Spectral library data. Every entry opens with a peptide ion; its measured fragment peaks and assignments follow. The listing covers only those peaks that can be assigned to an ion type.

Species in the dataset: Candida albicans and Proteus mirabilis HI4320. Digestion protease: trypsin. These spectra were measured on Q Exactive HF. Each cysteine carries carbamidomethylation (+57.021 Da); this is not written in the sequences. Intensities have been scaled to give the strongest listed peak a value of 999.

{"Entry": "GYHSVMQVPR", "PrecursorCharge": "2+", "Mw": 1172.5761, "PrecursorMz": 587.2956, "ions": {"136.076": [324, "immonium Y"], "158.093": [107, "y1-NH3"], "169.132": [41, "internal VP-CO"], "175.119": [377, "y1"], "193.097": [231, "a2"], "197.104": [78, "internal HS-CO"], "197.128": [58, "internal VP"], "207.088": [66, "internal HS-H2O"], "225.099": [269, "internal HS"], "255.145": [380, "y2-NH3"], "260.107": [186, "internal MQ"], "272.171": [259, "y2"], "301.130": [103, "internal YH"], "340.140": [473, "b3-H2O"], "354.214": [66, "y3-NH3"], "358.152": [227, "b3"], "371.240": [102, "y3"], "427.172": [108, "b4-H2O"], "445.183": [48, "b4"], "446.207": [76, "internal SVMQ"], "499.298": [139, "y4"], "526.243": [59, "b5-H2O"], "630.341": [410, "y5"], "729.409": [431, "y6"], "798.436": [50, "y7-H2O"], "816.439": [999, "y7"], "953.499": [94, "y8"]}}
Estimated confidence: 0.99

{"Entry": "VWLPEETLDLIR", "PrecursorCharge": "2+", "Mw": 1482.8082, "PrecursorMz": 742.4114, "ions": {"159.092": [212, "immonium W"], "175.119": [244, "y1"], "227.103": [212, "internal PE"], "258.160": [738, "a2"], "286.155": [999, "b2"], "401.287": [462, "y3"], "730.444": [230, "y6"], "859.483": [215, "y7"], "988.529": [210, "y8"], "1085.583": [895, "y9"], "1198.655": [242, "y10"]}}
Estimated confidence: 0.99

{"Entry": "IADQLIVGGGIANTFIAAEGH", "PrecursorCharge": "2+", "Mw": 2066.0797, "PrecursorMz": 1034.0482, "ions": {"120.081": [70, "immonium F"], "156.077": [425, "y1"], "157.134": [172, "a2"], "185.129": [397, "b2"], "185.166": [59, "internal IV-CO"], "187.071": [100, "internal AD"], "199.181": [138, "internal LI-CO"], "213.098": [389, "y2"], "213.159": [106, "internal IV"], "214.155": [141, "internal QL-CO"], "216.098": [87, "internal NT"], "227.175": [169, "internal LI"], "242.150": [202, "internal QL"], "244.093": [433, "internal DQ"], "256.166": [83, "internal IAA"], "287.137": [62, "internal ANT"], "300.155": [190, "b3"], "315.129": [644, "internal ADQ"], "324.129": [109, "y3-H2O"], "342.141": [171, "y3"], "355.234": [140, "internal QLI"], "357.176": [413, "internal DQL"], "400.218": [225, "a4"], "410.202": [73, "b4-H2O"], "411.190": [89, "b4-NH3"], "413.179": [242, "y4"], "428.214": [999, "b4"], "466.202": [69, "y5-H2O"], "484.215": [501, "y5"], "513.306": [206, "a5"], "524.274": [104, "b5-NH3"], "541.298": [562, "b5"], "597.299": [242, "y6"], "654.388": [92, "b6"], "744.366": [138, "y7"], "959.461": [67, "y9"], "1314.644": [158, "y14"]}}
Estimated confidence: 0.99

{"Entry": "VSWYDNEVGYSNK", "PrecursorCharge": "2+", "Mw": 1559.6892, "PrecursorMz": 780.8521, "ions": {"129.102": [216, "y1-H2O"], "130.086": [58, "y1-NH3"], "136.075": [171, "immonium Y"], "147.112": [107, "y1"], "159.092": [999, "immonium W"], "159.113": [81, "a2"], "187.107": [37, "b2"], "202.082": [40, "internal SN"], "221.093": [59, "internal GY"], "246.123": [130, "internal SW-CO"], "261.155": [126, "y2"], "274.118": [121, "internal SW"], "331.159": [44, "y3-NH3"], "348.188": [191, "y3"], "355.176": [103, "b3-H2O"], "359.121": [64, "internal DNE"], "511.250": [78, "y4"], "568.270": [275, "y5"], "667.339": [109, "y6"], "910.417": [66, "y8"], "1025.454": [102, "y9"]}}
Estimated confidence: 0.99